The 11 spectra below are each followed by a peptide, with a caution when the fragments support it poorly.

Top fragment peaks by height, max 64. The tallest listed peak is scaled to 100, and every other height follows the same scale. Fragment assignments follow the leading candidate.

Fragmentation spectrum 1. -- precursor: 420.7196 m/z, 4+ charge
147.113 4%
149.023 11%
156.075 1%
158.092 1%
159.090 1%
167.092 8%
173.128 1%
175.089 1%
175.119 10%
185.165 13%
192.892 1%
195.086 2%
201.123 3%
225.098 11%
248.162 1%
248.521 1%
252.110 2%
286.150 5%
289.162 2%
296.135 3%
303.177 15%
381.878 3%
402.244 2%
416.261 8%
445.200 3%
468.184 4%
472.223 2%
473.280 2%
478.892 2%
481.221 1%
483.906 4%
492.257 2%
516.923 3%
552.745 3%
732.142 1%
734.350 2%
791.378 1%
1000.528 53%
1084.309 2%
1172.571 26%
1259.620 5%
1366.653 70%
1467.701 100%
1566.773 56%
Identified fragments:
mz,ion
158.09,y1-NH3
173.13,int. VT-CO
175.12,y1
185.17,a2
201.12,int. VT
252.11,int. H[Carbamidomethyl]G
286.15,int. RE
289.16,y2
296.14,int. TH[Carbamidomethyl]
402.24,y3
468.18,int. TH[Carbamidomethyl]GD
473.28,y4
492.26,y8-NH3^2
734.35,y12^2
1000.53,y8
1172.57,y10
1366.65,y11
1467.70,y12
1566.77,y13
Possible identities:
  LVTH[Carbamidomethyl]GDNREQALNR, medium, 70%

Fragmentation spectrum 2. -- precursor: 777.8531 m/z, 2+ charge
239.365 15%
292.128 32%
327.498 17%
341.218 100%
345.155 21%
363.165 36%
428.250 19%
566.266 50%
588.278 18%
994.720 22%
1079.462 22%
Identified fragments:
mz,ion
341.22,y3
345.16,b3-H2O
363.17,b3
428.25,y4
588.28,y5
Possible identities:
  FSQLEETMC[Carbamidomethyl]SPPK at M+1, fairly high, 90%
Protein: MATH domain-containing protein (pqn-87, G2HK03)
Stretches of unproven order: F1-Q3, L4-M8, P11-K13

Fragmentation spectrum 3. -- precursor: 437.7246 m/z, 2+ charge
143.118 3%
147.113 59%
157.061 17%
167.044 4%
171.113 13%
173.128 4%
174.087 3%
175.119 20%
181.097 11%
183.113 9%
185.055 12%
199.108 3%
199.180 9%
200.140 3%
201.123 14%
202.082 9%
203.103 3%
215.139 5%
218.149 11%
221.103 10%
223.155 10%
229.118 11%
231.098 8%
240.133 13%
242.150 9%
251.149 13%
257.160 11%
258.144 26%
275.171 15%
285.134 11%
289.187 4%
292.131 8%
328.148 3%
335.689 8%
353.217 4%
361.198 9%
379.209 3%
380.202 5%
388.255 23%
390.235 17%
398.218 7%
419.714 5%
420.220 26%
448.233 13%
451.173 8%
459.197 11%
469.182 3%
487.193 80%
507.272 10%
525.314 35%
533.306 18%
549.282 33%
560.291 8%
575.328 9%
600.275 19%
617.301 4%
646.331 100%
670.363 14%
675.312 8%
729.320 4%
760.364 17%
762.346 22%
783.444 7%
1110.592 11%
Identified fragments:
mz,ion
147.11,y1
185.06,b2-H2O
257.16,y2-H2O
258.14,y2-NH3
275.17,y2
379.21,int. HIQ
388.26,y3
398.22,int. FHI
459.20,a4
469.18,b4-H2O
487.19,b4
525.31,y4
600.28,b5
Possible identities:
  [Formyl]-SSFHIQK, medium, 75%
  SS[Formyl]FHIQK, very low, 10%
  S[Formyl]SFHIQK, very low, 5%

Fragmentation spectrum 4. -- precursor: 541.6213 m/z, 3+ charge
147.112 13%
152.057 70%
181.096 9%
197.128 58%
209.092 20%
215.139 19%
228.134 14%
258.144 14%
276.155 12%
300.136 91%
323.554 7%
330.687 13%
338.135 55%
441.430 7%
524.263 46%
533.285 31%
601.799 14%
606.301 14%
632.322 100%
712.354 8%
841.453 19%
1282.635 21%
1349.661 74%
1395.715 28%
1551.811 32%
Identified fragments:
mz,ion
147.11,y1
228.13,b3
258.14,y2-H2O
276.16,y2
330.69,y5^2
606.30,y9^2
1282.64,y10
1395.72,y11
1551.81,y13
Possible identities:
  AGVLAH[Carbamidomethyl]LEDIRDEK, medium, 65%
  AGVLAHLE[Carbamidomethyl]DIRDEK, very low, 5%

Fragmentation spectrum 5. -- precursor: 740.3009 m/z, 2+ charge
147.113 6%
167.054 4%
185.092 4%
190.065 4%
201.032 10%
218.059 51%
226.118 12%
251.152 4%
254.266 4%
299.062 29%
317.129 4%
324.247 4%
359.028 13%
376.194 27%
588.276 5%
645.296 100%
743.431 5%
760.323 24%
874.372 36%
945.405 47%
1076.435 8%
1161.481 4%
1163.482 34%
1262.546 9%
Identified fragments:
mz,ion
190.07,a2
218.06,b2
317.13,b3
376.19,y3
588.28,y5
645.30,y6
760.32,y7
874.37,y8
945.41,y9
1076.44,y10
1163.48,y11
1262.55,y12
Possible identities:
  GC[Carbamidomethyl]VSMANN[Deamidated]GPDSNR, high, 99%
Protein: Peptidyl-prolyl cis-trans isomerase 10 (cyn-10, P52017)
Stretches of unproven order: G1-C2, P10-D11, S12-R14

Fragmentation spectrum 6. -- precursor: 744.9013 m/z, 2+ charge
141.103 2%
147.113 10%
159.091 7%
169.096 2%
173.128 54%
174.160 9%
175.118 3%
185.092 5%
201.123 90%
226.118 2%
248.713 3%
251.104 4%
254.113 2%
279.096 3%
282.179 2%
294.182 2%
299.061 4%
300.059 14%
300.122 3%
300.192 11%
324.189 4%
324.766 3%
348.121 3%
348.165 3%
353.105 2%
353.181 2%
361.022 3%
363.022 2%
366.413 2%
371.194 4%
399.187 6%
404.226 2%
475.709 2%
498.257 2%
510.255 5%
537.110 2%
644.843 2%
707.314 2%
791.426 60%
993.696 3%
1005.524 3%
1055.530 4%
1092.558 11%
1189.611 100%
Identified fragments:
mz,ion
141.10,int. PA-CO
147.11,y1
169.10,int. PA
173.13,a2
185.09,int. PS
201.12,b2
282.18,b3-H2O
294.18,y2
300.12,int. PSS[Formyl]
300.19,b3
399.19,int. VPSS[Formyl]
498.26,int. PALSE
510.26,y4
644.84,y12^2
791.43,y7
1005.52,y9
1092.56,y10
1189.61,y11
Possible identities:
  TVVPSS[Formyl]VPALSEFK, fairly high, 85%
Protein: Nuclear anchorage protein 1 (anc-1, Q9N4M4)
Stretches of unproven order: T1-V2, S6-V7, P8-L10, S11-E12

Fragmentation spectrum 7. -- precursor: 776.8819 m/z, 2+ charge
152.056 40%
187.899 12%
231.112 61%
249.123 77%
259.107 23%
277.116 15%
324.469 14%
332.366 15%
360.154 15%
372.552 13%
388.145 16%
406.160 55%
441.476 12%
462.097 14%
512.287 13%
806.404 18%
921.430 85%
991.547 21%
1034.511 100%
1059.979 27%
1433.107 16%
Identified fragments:
mz,ion
249.12,a2
259.11,b2-H2O
277.12,b2
388.15,b3-H2O
406.16,b3
806.40,y7
921.43,y8
1034.51,y9
Possible identities:
  EFEIIDALC[Carbamidomethyl]SN[Deamidated]LK, medium, 75%

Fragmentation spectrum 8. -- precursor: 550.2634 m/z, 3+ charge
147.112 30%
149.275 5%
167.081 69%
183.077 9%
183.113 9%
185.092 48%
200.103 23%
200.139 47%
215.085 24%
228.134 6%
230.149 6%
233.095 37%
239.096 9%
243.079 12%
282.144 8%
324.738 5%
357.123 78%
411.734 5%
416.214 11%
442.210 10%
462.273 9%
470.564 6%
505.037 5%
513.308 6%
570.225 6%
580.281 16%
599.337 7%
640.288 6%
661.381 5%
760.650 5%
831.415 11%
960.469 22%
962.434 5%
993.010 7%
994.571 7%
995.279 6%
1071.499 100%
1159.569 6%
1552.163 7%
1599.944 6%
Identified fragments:
mz,ion
147.11,y1
200.10,int. AQ
200.14,int. NL-CO
228.13,int. NL
233.10,a2
243.08,b2-H2O
357.12,b3-H2O
416.21,y7^2
462.27,y4
580.28,y10^2
599.34,y5
831.42,y7
960.47,y8
1071.50,y9-NH3
1159.57,y10
Possible identities:
  EMNLAQETMHALMK at M+2, fairly high, 90%
Protein: Nucleolar protein 14 (nol-14, Q9N3Q9)
Stretches of unproven order: E1-L4, A5-Q6, T8-M9, A11-M13

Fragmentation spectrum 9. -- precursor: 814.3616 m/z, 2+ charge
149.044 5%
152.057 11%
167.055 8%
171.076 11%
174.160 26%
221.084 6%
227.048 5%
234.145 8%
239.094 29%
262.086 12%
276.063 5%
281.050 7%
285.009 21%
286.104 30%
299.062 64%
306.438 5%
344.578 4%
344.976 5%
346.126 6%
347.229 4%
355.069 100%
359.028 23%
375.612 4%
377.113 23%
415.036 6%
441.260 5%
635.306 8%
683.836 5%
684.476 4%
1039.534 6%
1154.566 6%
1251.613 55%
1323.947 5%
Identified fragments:
mz,ion
234.15,y2
262.09,b2
347.23,y3
377.11,b3
1039.53,y9
1154.57,y10
1251.61,y11
Possible identities:
  TC[Carbamidomethyl]DPN[Deamidated]GPLMMYISK, fairly high, 90%
Protein: Elongation factor 2 (eef-2, P29691)
Stretches of unproven order: T1-C2, G6-Y11, S13-K14

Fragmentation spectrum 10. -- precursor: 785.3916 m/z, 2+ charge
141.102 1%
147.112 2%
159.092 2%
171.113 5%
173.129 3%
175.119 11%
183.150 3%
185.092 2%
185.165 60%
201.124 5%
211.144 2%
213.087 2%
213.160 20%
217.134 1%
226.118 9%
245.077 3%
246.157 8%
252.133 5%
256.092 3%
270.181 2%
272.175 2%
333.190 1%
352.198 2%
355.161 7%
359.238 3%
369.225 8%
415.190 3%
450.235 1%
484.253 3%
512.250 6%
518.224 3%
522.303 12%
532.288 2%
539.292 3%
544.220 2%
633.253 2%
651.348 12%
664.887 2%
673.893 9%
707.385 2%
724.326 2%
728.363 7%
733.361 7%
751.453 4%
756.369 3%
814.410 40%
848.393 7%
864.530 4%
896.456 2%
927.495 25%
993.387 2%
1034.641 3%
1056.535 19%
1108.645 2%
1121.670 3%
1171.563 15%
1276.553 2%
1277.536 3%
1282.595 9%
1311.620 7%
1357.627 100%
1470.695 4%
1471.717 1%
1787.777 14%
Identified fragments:
mz,ion
171.11,int. LG
175.12,y1
185.17,a2
213.16,b2
245.08,int. T[Formyl]D
246.16,y2
270.18,b3
359.24,y3
522.30,y4
651.35,y5
814.41,y6
927.50,y7
1056.54,y8
1171.56,y9
1282.60,y10-H2O
1357.63,y11
Possible identities:
  VLGT[Formyl]DELYEYIAR, fairly high, 90%
Protein: Casein kinase II subunit alpha (kin-3, P18334)
Stretches of unproven order: V1-L2

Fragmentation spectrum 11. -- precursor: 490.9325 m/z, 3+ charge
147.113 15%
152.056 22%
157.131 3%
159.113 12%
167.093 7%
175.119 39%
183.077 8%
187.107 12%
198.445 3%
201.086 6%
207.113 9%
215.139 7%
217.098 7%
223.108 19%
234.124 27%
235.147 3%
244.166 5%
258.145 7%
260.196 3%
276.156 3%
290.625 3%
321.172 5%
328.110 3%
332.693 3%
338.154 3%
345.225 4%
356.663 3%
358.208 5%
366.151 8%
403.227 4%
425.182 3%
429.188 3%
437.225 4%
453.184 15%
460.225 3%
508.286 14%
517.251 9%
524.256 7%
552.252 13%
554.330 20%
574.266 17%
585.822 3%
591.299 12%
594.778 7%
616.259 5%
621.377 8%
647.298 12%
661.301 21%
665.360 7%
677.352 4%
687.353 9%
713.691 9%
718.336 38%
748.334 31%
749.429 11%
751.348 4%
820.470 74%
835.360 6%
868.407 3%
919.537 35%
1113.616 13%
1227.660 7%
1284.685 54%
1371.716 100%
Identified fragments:
mz,ion
159.11,a2
175.12,y1
187.11,b2
345.23,y3
366.15,int. GGGH[Carbamidomethyl]
508.29,y4
524.26,a6
552.25,b6
585.82,y10^2
621.38,y5
677.35,y13-H2O^2
749.43,y6
820.47,y7
919.54,y8
1113.62,y9
1227.66,y11
1284.69,y12
1371.72,y13
Possible identities:
  VSGGGH[Carbamidomethyl]VAQIYAVR, medium, 80%
  [Carbamidomethyl]-VSGGGHVAQIYAVR, very low, 10%
Protein: Small ribosomal subunit protein uS9 (rps-16, Q22054)

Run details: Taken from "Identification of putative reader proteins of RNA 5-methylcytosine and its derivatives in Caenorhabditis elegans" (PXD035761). The sample was sourced from Caenorhabditis elegans. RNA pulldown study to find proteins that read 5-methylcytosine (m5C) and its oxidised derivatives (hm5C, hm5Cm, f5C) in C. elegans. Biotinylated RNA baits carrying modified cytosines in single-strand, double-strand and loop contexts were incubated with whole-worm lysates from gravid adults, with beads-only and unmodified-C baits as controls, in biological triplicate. Digest: trypsin. Instrument | Q Exactive. Multiply charged fragments may be listed at their singly charged m/z, since the data were charge-deconvoluted.